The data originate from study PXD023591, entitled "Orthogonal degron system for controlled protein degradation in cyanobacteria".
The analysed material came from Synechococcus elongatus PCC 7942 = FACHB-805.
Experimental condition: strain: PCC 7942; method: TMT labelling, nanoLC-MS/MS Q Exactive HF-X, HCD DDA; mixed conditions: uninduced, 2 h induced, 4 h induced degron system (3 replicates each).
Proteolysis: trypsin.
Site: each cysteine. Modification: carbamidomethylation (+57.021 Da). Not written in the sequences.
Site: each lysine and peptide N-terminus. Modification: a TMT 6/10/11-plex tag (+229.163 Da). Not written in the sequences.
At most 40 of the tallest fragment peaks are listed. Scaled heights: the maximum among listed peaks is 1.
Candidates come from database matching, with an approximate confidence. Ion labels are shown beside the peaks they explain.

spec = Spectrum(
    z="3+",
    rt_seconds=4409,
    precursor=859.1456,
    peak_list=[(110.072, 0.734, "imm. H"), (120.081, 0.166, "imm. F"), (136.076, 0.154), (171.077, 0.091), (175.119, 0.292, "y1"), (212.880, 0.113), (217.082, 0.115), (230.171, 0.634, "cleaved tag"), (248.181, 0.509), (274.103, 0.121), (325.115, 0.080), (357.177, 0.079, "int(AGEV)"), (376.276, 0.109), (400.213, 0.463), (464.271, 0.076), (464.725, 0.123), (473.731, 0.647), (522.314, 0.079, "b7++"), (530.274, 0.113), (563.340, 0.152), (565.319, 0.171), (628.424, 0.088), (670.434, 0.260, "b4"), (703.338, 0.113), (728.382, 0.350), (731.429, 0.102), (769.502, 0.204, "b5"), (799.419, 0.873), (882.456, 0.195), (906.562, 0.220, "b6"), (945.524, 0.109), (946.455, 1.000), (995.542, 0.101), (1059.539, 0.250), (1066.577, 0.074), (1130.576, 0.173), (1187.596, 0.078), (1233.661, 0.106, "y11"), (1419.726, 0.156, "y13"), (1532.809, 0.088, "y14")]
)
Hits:
- VILDVHHIADFQAGEVLVTNR (prob. 0.90)
Chemical formula: C113[13C]4H188N31[15N]O33
Error: +1.1 ppm
Matched intensity: 32%
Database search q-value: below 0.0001